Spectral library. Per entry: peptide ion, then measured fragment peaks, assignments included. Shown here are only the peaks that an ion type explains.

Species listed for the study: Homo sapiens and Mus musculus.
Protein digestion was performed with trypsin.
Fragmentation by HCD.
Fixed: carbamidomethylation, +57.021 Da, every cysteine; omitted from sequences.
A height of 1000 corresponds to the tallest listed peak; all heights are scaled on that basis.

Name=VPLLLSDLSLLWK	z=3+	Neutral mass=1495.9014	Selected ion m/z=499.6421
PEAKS
129.103 : 509 "y1-H2O"
147.113 : 484 "y1"
333.193 : 1000 "y2"
446.273 : 509 "y3"
559.352 : 435 "y4"
646.389 : 776 "y5"
738.442 : 521 "b7"
//
Match probability: 99%

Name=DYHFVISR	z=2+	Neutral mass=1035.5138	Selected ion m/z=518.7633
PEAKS
110.071 : 984 "imm. H"
112.087 : 75 "imm. R-NH3"
120.081 : 459 "imm. F"
136.076 : 212 "imm. Y"
173.129 : 56 "internal IS-CO"
175.119 : 272 "y1"
201.123 : 35 "internal IS"
245.126 : 95 "y2-NH3"
251.103 : 255 "a2"
257.139 : 85 "internal HF-CO"
262.150 : 85 "y2"
285.135 : 97 "internal HF"
301.130 : 79 "internal YH"
358.209 : 42 "y3-NH3"
375.234 : 125 "y3"
379.719 : 821 "y6++"
398.146 : 156 "b3-H2O"
416.155 : 340 "b3"
474.302 : 445 "y4"
563.222 : 78 "b4"
603.355 : 41 "y5-H2O"
621.371 : 1000 "y5"
758.429 : 262 "y6"
//
Match probability: 99%

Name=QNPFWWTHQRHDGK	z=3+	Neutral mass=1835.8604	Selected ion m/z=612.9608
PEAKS
110.071 : 209 "imm. H"
120.081 : 78 "imm. F"
129.102 : 181 "y1-H2O"
147.112 : 64 "y1"
159.092 : 225 "imm. W"
204.135 : 200 "y2"
217.134 : 254 "internal PF-CO"
225.098 : 248 "b2-H2O"
226.081 : 396 "b2-NH3"
243.108 : 272 "b2"
245.128 : 185 "internal PF"
319.162 : 70 "y3"
323.135 : 74 "b3-NH3"
431.208 : 125 "internal PFW"
439.224 : 158 "y7++"
469.225 : 52 "b4-H2O"
489.746 : 111 "y8++"
532.260 : 128 "y12+++"
532.594 : 150 "y12+++ 13C"
573.778 : 79 "y9-H2O++"
582.784 : 366 "y9++"
595.301 : 53 "y5-NH3"
606.957 : 211 "precursor-H2O+++"
666.826 : 83 "y10-H2O++"
667.306 : 71 "y10-NH3++"
675.825 : 475 "y10++"
740.375 : 185 "y6"
749.361 : 437 "y11++"
788.883 : 143 "y12-H2O++"
789.376 : 219 "y12-NH3++"
797.886 : 1000 "y12++"
808.359 : 81 "b12-H2O++"
846.382 : 59 "y13-NH3++"
854.918 : 66 "y13++"
860.405 : 128 "y7-NH3"
877.434 : 216 "y7"
961.446 : 93 "y8-NH3"
978.485 : 248 "y8"
1164.558 : 136 "y9"
//
Match probability: 99%

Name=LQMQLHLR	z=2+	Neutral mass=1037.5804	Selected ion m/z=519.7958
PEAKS
110.071 : 1000 "imm. H"
112.087 : 48 "imm. R-NH3"
158.093 : 49 "y1-NH3"
175.119 : 405 "y1"
214.155 : 49 "a2"
225.122 : 127 "b2-NH3"
242.150 : 330 "b2"
288.203 : 86 "y2"
373.193 : 44 "b3"
399.229 : 54 "y6++"
425.261 : 97 "y3"
454.741 : 128 "y7-NH3++"
538.346 : 138 "y4"
666.406 : 199 "y5"
780.416 : 99 "y6-NH3"
797.445 : 751 "y6"
908.476 : 74 "y7-NH3"
//
Match probability: 99%

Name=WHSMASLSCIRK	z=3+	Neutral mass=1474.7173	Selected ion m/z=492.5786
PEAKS
110.071 : 1000 "imm. H"
129.102 : 164 "y1-H2O"
130.086 : 99 "y1-NH3"
133.043 : 39 "imm. C(cam)"
147.113 : 125 "y1"
159.092 : 209 "imm. W"
324.145 : 163 "b2"
332.185 : 77 "y5++"
430.553 : 64 "y11+++"
467.760 : 47 "y8++"
486.906 : 76 "precursor-NH3+++"
576.328 : 165 "y4"
576.798 : 75 "y10++"
613.259 : 47 "b5"
636.323 : 52 "y11-H2O++"
645.331 : 79 "y11++"
663.362 : 478 "y5"
682.269 : 95 "b6-H2O"
700.290 : 73 "b6"
776.435 : 78 "y6"
863.476 : 110 "y7"
934.516 : 105 "y8"
//
Match probability: 99%

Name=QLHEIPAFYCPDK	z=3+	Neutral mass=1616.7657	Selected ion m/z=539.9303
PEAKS
110.071 : 463 "imm. H"
120.081 : 714 "imm. F"
129.102 : 1000 "y1-H2O"
130.086 : 332 "y1-NH3"
136.076 : 354 "imm. Y"
147.113 : 514 "y1"
225.123 : 70 "b2-NH3"
359.191 : 201 "y3"
491.226 : 120 "b4-NH3"
499.232 : 94 "y8++"
508.248 : 120 "b4"
519.221 : 145 "y4"
603.322 : 100 "b5-H2O"
621.332 : 192 "b5"
682.292 : 148 "y5"
745.364 : 93 "y12++"
829.348 : 135 "y6"
//
Match probability: 99%